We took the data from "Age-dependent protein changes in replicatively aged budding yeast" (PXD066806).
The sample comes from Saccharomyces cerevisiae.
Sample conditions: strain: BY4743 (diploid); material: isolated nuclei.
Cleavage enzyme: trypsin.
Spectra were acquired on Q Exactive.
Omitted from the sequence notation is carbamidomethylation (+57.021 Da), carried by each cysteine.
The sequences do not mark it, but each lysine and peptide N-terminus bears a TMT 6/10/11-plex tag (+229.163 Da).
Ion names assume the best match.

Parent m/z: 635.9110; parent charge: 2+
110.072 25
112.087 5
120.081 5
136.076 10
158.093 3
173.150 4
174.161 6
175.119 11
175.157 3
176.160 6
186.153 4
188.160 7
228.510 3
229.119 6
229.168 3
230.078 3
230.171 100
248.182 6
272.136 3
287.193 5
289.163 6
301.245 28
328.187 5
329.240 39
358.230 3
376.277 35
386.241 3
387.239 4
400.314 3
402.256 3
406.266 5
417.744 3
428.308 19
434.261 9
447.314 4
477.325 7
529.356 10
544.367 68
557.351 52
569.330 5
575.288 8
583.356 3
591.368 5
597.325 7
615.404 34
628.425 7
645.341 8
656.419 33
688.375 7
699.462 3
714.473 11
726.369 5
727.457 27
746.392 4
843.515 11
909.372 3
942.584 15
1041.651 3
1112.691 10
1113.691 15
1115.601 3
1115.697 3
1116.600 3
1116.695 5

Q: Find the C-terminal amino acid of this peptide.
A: K (lysine).

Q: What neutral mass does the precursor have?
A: First m/z − 1.00728, then × 2: 1269.807 Da.

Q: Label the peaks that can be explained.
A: 229.119 -> internal VE; 230.171 -> intact tag; 301.245 -> a1; 328.187 -> internal VEV; 329.240 -> b1; 376.277 -> y1; 400.314 -> a2; 428.308 -> b2; 447.314 -> y2; 529.356 -> a3; 544.367 -> y3; 557.351 -> b3; 615.404 -> y4; 628.425 -> a4; 656.419 -> b4; 699.462 -> a5; 714.473 -> y5; 727.457 -> b5; 843.515 -> y6; 942.584 -> y7

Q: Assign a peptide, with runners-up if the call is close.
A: VVEVAPAK, 0.99

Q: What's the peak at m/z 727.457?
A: That's b5 at m/z 727.457, in other words the first 5 residues (VVEVA), charge 1+.

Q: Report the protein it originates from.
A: Pyruvate carboxylase 1 (PYC1, P11154), residues 258 to 265; number of other genes with the same peptide: 1.